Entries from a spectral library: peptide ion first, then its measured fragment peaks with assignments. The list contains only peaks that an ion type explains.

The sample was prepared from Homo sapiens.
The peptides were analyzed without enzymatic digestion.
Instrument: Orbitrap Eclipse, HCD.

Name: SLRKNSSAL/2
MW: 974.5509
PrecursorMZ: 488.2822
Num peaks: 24
131.082 114 internal SA-CO
132.102 433 y1
159.076 155 internal SA
173.129 999 a2
201.124 239 b2
203.139 526 y2
334.697 119 b6-H2O^2+
343.702 310 b6^2+
357.226 145 b3
378.213 193 b7-H2O^2+
379.223 110 y7-H2O^2+
387.217 151 b7^2+
413.731 441 b8-H2O^2+
422.737 554 b8^2+
479.278 331 prec-H2O^2+
485.320 166 b4
599.366 251 b5
668.384 167 b6-H2O
686.398 344 b6
745.436 219 a7
755.418 219 b7-H2O
773.428 289 b7
816.470 235 a8
844.465 319 b8
Match probability: 99%

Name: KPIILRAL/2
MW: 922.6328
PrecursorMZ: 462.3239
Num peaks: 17
101.107 23 a1
132.102 47 y1
208.145 22 b2-H2O
209.129 26 b2-NH3
226.155 70 b2
321.229 50 b3-H2O
324.229 33 internal PII
339.240 22 b3
359.241 28 y3
398.277 193 y7^2+
453.320 96 prec-H2O^2+
453.814 122 prec-NH3^2+
472.325 144 y4
585.410 451 y5
593.414 29 internal PIILR
698.493 416 y6
795.546 999 y7
Match probability: 98%

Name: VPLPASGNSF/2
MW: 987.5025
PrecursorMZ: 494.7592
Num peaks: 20
120.081 999 Imm-F
169.134 182 a2
197.129 348 b2
235.108 83 y2-H2O
253.119 259 y2
256.130 97 internal PAS
308.197 70 internal PLP
310.213 183 b3
379.235 79 internal PLPA
427.195 185 internal PASGN
478.305 141 b5
514.227 138 internal PASGNS
547.326 70 b6-H2O
565.336 78 b6
622.357 101 b7
661.297 168 y7-H2O
662.284 125 y7-NH3
736.401 235 b8
805.422 85 b9-H2O
823.434 89 b9
Match probability: 98%